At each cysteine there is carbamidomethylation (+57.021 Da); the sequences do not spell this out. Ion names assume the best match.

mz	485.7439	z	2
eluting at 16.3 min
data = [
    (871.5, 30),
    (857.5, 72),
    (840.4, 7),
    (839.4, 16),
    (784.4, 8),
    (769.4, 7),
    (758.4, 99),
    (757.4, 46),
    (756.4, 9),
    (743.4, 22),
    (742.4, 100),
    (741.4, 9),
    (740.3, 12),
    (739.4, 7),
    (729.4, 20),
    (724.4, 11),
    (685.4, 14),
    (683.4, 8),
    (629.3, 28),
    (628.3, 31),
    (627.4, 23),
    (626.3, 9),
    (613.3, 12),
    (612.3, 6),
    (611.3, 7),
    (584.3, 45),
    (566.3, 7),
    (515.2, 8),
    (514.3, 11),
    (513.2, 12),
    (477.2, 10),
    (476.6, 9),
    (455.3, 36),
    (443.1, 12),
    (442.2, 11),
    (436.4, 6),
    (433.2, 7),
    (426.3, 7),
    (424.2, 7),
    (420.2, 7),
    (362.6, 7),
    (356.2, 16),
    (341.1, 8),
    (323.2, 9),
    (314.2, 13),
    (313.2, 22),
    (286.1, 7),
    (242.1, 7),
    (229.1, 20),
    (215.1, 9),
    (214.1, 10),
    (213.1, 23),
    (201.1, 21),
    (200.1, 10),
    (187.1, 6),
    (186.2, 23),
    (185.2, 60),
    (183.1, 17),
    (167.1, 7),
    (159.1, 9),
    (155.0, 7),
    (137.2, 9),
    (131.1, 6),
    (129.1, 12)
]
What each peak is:
y1 185.2
y2 242.1
y3 356.2
y4 455.3
y5 584.3
y6 685.4
y7 742.4
y8 857.5
b2 229.1
b3 286.1
b7 729.4
y1-H2O 167.1
y5-H2O 566.3
y7-H2O 724.4
y8-H2O 839.4
y8-H2O^2+ 420.2
b8-NH3 769.4
a2 201.1
y7 iso1 743.4
Matches:
* LDGTEVNGR(+10)	confident, 99%
Elemental formula: C32[13C]6H65N9[15N]4O16; Precursor error: -2.3 ppm; Share of listed intensity explained: 43%; Cleavages seen: 8 of 8; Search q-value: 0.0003; Protein's organism: Homo sapiens; Order taken from the database: none

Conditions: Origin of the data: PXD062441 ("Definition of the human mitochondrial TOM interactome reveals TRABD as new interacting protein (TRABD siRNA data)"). Material from Homo sapiens was analysed. Conditions of this sample: strain: HEK293 Flp-In T-REx; material: whole cell lysate; medium: SILAC DMEM high glucose with 10% dialyzed FBS; time: 72 h after siRNA transfection; silac mix: TRABD siRNA versus non-targeting siRNA. The digesting enzyme was trypsin. Fragment spectra were generated by HCD and measured on Orbitrap Ascend. Fragment m/z values are accurate only to about 0.5.